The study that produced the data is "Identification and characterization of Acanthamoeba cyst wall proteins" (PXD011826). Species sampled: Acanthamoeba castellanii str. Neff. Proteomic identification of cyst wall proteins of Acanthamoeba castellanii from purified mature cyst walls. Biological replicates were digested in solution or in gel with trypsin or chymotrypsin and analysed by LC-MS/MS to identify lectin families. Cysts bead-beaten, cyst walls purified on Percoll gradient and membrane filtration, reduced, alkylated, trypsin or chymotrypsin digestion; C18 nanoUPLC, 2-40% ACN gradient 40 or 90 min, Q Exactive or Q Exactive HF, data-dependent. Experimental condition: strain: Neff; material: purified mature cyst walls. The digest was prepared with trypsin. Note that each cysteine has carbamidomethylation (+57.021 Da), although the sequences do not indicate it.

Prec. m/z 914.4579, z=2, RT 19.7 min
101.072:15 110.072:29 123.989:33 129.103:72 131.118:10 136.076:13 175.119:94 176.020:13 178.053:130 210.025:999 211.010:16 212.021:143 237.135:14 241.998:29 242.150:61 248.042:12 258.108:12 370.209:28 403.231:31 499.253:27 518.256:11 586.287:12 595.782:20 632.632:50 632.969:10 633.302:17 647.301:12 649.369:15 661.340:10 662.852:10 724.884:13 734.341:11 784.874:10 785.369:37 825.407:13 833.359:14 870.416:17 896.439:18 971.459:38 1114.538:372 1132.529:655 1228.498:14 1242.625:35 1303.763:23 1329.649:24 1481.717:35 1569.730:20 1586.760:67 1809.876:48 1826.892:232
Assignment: LQQESKPEQIEDLDR
Chance of being right: 0.99
Next best: n/a
Chemical formula: C76H126N22O30 | Share of listed intensity explained: 23% | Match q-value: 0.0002 | From protein: ATPase with chaperone activity, putative (ACA1_369850, L8GZ67) | Residues: 302-316 | Species: Acanthamoeba castellanii | Residues the ladder does not order: L1-Q2, P7-I10, L13-D14
Ion assignments: 101.072 (imm. Q), 175.119 (y1), 242.150 (b2), 370.209 (b3), 403.231 (y3), 499.253 (b4), 518.256 (y4), 586.287 (b5), 647.301 (y5), 784.874 (y13-H2O++), 785.369 (y13-NH3++), 1114.538 (y9), 1242.625 (y10), 1329.649 (y11), 1569.730 (y13-NH3), 1586.760 (y13)